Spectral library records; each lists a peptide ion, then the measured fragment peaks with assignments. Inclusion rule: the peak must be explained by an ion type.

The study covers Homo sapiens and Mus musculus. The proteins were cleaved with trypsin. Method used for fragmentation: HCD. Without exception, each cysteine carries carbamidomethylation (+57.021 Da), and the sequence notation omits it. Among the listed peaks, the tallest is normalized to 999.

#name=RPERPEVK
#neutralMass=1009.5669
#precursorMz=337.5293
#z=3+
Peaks
112.087[68][imm(R-NH3)] 129.103[953][y1-H2O] 130.087[348][y1-NH3]
147.113[268][y1] 246.182[83][y2] 254.162[88][b2]
270.156[111][b4²⁺] 318.683[56][b5²⁺] 374.691[90][b6-NH3²⁺]
383.204[999][b3] 427.740[49][y7²⁺] 432.740[81][b7²⁺]
522.279[56][b4-NH3] 609.297[63][PERPE internal] 854.470[55][y7]
Confidence: almost certain, 99%